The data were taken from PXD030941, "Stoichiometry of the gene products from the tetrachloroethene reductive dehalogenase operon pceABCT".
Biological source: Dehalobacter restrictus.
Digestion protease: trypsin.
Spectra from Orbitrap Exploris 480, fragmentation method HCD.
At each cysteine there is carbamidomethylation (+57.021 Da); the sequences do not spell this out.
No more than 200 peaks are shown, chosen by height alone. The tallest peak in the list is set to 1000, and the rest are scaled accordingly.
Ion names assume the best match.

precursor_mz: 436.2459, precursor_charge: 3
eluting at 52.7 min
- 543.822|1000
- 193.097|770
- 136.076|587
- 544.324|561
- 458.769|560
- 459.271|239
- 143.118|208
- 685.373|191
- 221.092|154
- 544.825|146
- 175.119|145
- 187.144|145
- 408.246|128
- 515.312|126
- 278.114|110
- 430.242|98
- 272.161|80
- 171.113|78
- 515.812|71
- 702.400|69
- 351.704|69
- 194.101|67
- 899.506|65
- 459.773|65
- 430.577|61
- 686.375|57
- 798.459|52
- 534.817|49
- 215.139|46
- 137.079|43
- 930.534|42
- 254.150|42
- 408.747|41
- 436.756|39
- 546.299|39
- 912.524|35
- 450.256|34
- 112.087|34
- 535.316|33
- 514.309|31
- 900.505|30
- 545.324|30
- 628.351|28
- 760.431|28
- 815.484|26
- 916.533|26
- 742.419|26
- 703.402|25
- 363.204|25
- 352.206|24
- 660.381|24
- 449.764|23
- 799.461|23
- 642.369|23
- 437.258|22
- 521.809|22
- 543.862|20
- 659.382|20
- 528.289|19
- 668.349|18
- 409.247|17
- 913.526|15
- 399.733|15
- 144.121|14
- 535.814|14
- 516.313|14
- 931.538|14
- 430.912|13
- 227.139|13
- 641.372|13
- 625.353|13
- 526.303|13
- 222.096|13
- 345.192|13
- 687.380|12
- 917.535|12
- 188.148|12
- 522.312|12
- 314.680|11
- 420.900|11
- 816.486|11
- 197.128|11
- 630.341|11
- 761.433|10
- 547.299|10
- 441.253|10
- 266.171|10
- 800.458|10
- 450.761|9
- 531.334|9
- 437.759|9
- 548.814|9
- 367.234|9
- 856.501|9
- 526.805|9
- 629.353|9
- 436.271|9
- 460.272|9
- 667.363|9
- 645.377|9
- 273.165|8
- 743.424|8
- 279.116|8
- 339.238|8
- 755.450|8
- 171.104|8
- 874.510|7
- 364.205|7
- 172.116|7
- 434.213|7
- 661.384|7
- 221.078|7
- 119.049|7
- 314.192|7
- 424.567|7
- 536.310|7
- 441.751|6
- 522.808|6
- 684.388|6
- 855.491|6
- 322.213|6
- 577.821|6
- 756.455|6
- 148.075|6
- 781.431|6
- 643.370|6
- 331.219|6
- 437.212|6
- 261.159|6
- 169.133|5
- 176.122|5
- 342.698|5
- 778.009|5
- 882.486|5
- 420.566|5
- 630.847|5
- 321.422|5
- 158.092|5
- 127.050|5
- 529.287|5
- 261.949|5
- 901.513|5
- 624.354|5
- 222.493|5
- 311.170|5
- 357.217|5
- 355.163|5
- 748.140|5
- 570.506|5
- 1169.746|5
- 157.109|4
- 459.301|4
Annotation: y1 (175.119) | y2 (331.219) | y4 (531.334) | y4²⁺ (266.171) | y5 (645.377) | y6 (702.400) | y6²⁺ (351.704) | y7 (815.484) | y7²⁺ (408.246) | y8 (916.533) | y8²⁺ (458.769) | y9²⁺ (515.312) | y10²⁺ (543.822) | y11²⁺ (625.353) | b2 (221.092) | b3 (278.114) | y1-H2O (157.109) | y1-NH3 (158.092) | y2-NH3 (314.192) | y4-NH3 (514.309) | y5-NH3 (628.351) | y5-NH3²⁺ (314.680) | y6-H2O (684.388) | y6-NH3 (685.373) | y6-H2O²⁺ (342.698) | y7-NH3 (798.459) | y7-NH3²⁺ (399.733) | y8-NH3 (899.506) | y8-H2O²⁺ (449.764) | y8-NH3²⁺ (450.256) | y10-H2O²⁺ (534.817) | a2 (193.097) | prec-H2O³⁺ (430.242) | int(GI-CO) (143.118) | int(GI) (171.113) | int(IT-CO) (187.144) | int(IT-H2O) (197.128) | int(IT) (215.139) | int(GIT-H2O) (254.150) | int(GIT) (272.161) | immonium R-NH3 (112.087) | immonium Y (136.076) | immonium Y M+1 (137.079) | int(GI-CO) M+1 (144.121) | int(GI) M+1 (172.116) | y1 M+1 (176.122) | int(IT-CO) M+1 (188.148) | a2 M+1 (194.101) | b2 M+1 (222.096) | int(GIT) M+1 (273.165) | b3 M+1 (279.116) | y6²⁺ M+1 (352.206) | y7²⁺ M+1 (408.747) | y7²⁺ M+2 (409.247) | prec-H2O³⁺ M+1 (430.577) | prec-H2O³⁺ M+2 (430.912) | y8-NH3²⁺ M+1 (450.761) | y8²⁺ M+1 (459.271) | y8²⁺ M+2 (459.773) | y8²⁺ M+3 (460.272) | y9²⁺ M+1 (515.812) | y9²⁺ M+2 (516.313) | y10-H2O²⁺ M+1 (535.316) | y10-H2O²⁺ M+2 (535.814) | y10²⁺ M+1 (544.324) | y10²⁺ M+2 (544.825) | y10²⁺ M+3 (545.324) | y5-NH3 M+1 (629.353) | y6-NH3 M+1 (686.375) | y6-NH3 M+2 (687.380) | y6 M+1 (703.402) | y7-NH3 M+1 (799.461) | y7-NH3 M+2 (800.458) | y7 M+1 (816.486) | y8-NH3 M+1 (900.505) | y8-NH3 M+2 (901.513) | y8 M+1 (917.535)
Putative peptide: GYGITLGNSLRR (prob. 0.99)
PTMs: none
Theoretical neutral mass: 1305.7153 Da
Share of listed intensity explained: 89%
Bonds covered: 10 of 11
Observed mass: 1305.716 Da